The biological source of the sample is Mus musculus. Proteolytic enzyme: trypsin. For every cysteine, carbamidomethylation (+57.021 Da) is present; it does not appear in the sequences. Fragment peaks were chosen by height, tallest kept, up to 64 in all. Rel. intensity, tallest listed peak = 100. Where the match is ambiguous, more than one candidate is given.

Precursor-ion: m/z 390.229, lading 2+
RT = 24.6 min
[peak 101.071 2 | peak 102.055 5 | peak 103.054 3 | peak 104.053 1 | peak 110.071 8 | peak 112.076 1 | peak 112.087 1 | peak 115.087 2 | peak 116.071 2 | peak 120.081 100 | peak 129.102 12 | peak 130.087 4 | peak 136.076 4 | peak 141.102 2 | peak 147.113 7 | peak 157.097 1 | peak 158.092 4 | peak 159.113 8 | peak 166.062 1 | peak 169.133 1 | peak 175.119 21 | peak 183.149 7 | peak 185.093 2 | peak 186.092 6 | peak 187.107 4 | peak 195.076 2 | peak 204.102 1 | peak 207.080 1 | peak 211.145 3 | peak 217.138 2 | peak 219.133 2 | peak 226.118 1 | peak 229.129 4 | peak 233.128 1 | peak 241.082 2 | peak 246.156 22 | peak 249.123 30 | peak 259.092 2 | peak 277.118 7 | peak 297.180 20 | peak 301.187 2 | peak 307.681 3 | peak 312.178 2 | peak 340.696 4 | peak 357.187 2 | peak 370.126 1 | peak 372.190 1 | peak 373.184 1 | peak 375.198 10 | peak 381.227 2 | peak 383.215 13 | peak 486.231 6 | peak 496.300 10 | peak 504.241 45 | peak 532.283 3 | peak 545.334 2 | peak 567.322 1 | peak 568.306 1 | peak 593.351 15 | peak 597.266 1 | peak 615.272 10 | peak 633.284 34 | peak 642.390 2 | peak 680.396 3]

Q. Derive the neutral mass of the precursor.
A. 778.443 Da; that is (m/z − 1.00728) times 2.

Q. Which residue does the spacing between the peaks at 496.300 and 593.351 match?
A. The separation is 97.051, consistent with proline (P) at residue mass 97.053.

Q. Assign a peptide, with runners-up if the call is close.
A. {"VSPLAHR": "high"}

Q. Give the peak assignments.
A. [(175.119, "y1"), (312.178, "y2"), (383.215, "y3"), (496.300, "y4"), (593.351, "y5"), (297.180, "y5²⁺"), (340.696, "y6²⁺"), (187.107, "b2"), (158.092, "y1-NH3"), (159.113, "a2"), (381.227, "parent-H2O²⁺"), (110.071, "immonium H"), (112.087, "immonium R-NH3")]

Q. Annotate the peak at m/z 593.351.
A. The peak at m/z 593.351 is assigned to y5, which represents the last 5 residues (PLAHR), charge 1+.

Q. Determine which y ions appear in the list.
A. y1, y2, y3, y4, y5 and y6.

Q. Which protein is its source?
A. TBC1 domain family member 10B (Tbc1d10b, Q8BHL3), residues 487 to 493.

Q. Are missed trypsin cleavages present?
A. No.